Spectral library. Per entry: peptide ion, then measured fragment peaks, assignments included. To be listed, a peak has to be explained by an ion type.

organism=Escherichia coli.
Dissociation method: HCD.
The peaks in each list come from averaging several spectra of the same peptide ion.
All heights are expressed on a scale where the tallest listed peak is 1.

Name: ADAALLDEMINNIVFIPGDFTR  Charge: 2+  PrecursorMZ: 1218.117
175.1197 : 0.069 = y1
185.1292 : 0.017 = internal-AL
211.1448 : 0.025 = internal-IP
230.1144 : 0.021 = a3
256.1664 : 0.023 = internal-AAL
258.1095 : 0.086 = b3
276.1672 : 0.015 = y2
329.1465 : 0.075 = b4
371.1936 : 0.042 = internal-DAAL
414.2370 : 0.027 = a5
423.2366 : 0.122 = y3
442.2311 : 0.074 = b5
555.3171 : 0.038 = b6
595.2876 : 0.023 = y5
670.3423 : 0.025 = b7
674.3260 : 0.019 = y6-H2O
675.3130 : 0.041 = y6-NH3
692.3382 : 1.000 = y6
781.3743 : 0.020 = b8-H2O
799.3857 : 0.056 = b8
805.4236 : 0.163 = y7
912.4217 : 0.025 = b9-H2O
930.4253 : 0.065 = b9
952.4914 : 0.203 = y8
1043.5126 : 0.031 = b10
1051.5609 : 0.176 = y9
1164.6448 : 0.048 = y10
1254.5779 : 0.026 = b12-NH3
1271.6060 : 0.033 = b12
1278.6876 : 0.055 = y11
1367.6628 : 0.024 = b13-NH3
1375.7065 : 0.021 = y12-NH3
1384.6846 : 0.044 = b13
1392.7328 : 0.141 = y12
1505.8185 : 0.080 = y13
1636.8517 : 0.052 = y14
1765.8997 : 0.033 = y15
1880.9362 : 0.067 = y16
1994.0120 : 0.035 = y17
Posterior probability: 99%